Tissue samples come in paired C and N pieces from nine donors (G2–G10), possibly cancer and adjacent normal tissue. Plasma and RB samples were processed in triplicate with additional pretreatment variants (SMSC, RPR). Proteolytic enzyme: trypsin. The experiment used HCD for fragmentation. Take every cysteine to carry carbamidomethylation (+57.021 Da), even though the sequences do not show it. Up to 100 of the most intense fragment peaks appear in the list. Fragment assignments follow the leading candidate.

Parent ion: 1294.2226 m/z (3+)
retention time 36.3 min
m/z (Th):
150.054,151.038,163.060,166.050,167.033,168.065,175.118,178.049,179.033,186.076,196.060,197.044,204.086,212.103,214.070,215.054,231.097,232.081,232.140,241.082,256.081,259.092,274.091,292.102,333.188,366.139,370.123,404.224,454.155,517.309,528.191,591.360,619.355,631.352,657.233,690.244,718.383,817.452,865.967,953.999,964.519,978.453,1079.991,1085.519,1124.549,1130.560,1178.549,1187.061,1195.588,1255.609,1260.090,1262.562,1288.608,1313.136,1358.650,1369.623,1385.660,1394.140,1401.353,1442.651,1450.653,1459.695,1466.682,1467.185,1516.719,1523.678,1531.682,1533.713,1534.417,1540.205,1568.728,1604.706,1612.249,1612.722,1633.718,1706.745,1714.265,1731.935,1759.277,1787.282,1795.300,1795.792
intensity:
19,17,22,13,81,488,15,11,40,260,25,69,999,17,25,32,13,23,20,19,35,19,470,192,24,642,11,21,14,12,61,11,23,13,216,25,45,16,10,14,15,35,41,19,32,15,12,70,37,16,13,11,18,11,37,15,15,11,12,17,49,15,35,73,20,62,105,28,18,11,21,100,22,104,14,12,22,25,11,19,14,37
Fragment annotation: 175.12 y1, 232.14 y2, 333.19 y3, 404.22 y4, 517.31 y5, 631.35 y6, 718.38 y7, 817.45 y8, 964.52 y9, 1124.55 y10, 1195.59 y11, 1358.65 y12, 1459.70 y13, 1516.72 y14, 978.45 y18^2, 1178.55 y11-17, 168.07 HexNAc-2H2O oxonium, 186.08 HexNAc-H2O oxonium, 204.09 HexNAc oxonium, 274.09 NeuAc-H2O oxonium, 292.10 NeuAc oxonium, 366.14 HexHexNAc oxonium, 528.19 Hex2HexNAc oxonium, 657.23 HexHexNAcNeuAc oxonium, 1085.52 Y0^2, 1187.06 Y1^2, 1288.61 Y2^2, 1369.62 Y3^2, 1450.65 Y4^2, 1531.68 Y5^2, 212.10 int(PN)
Proposed sequence: ITPNNNGTYACFVSNLATGR carrying about 1711 Da of N-glycan of unsettled composition, 0.90
Observed mass: 3879.646 Da